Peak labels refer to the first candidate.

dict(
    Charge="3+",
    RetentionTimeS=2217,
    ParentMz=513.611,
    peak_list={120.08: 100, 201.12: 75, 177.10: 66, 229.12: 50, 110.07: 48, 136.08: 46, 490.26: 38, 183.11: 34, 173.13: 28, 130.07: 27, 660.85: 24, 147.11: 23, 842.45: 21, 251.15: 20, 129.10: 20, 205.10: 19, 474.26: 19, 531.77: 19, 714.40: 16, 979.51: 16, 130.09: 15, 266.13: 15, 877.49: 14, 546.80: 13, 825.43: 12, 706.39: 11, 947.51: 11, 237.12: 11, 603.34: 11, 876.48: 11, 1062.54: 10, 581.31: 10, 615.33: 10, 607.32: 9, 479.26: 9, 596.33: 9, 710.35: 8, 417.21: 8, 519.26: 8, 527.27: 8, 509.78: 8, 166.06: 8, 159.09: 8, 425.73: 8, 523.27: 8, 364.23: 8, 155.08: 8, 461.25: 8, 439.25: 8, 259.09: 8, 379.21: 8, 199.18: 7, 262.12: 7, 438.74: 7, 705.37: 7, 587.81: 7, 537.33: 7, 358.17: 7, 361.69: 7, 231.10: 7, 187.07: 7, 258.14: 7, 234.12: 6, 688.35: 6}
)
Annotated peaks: y1+ (147.11), y3+ (461.25), b2+ (229.12), b7+ (876.48), b7++ (438.74), b8+ (947.51), b8++ (474.26), y1-H2O+ (129.10), y1-NH3+ (130.09), y2-NH3+ (258.14), b11-NH3++ (688.35), a2+ (201.12), immonium H (110.07), immonium W (159.09), b7++ isotope (439.25)
Best hit: LDILH(+57.02)QVAMWQK (35%)

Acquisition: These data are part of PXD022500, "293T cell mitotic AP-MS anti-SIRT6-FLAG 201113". The specimen is from Homo sapiens. Conditions of this sample: strain: HEK293T; material: cells; treatment: paclitaxel (mitotic arrest); time: mitosis; medium: DMEM with 10% fetal bovine serum; extract: anti-FLAG immunoprecipitation, in-gel digest. The proteins had been digested by trypsin. Recorded with HCD fragmentation (instrument: Q Exactive HF).